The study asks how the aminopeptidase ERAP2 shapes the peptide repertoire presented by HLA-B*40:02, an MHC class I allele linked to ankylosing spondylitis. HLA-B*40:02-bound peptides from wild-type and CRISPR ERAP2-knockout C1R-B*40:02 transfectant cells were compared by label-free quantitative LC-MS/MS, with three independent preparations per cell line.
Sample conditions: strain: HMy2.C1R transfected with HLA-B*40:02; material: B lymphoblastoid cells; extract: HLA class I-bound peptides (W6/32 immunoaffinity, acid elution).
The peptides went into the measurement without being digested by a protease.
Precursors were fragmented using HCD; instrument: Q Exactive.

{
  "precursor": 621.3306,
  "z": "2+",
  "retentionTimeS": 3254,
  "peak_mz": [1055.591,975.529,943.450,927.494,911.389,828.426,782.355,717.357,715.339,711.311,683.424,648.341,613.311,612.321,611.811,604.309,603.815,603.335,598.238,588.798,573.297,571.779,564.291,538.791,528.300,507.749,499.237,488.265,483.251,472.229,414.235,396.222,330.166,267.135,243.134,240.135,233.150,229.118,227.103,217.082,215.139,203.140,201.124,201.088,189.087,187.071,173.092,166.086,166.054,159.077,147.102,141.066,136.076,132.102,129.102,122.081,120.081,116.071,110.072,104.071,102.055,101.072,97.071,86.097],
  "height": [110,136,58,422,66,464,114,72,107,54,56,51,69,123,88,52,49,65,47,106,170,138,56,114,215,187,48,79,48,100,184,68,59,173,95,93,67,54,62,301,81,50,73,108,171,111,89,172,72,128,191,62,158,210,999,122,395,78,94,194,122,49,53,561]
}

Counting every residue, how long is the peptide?
10 residues in total.

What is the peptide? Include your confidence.
#1 GEKVLRYETF - confident

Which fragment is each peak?
86.097 = imm(L/I), 102.055 = imm(E), 120.081 = imm(F), 136.076 = imm(Y), 159.077 = a2+, 166.086 = y1+, 187.071 = b2+, 267.135 = y2+, 396.222 = b4-H2O+, 414.235 = b4+, 488.265 = b8++, 528.300 = y8++, 538.791 = b9++, 612.321 = precursor-H2O++, 683.424 = b6+, 715.339 = y5+, 828.426 = y6+, 927.494 = y7+, 975.529 = b8+, 1055.591 = y8+

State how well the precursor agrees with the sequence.
Taking 621.3299 as the calculated m/z, the error equals +1.2 ppm.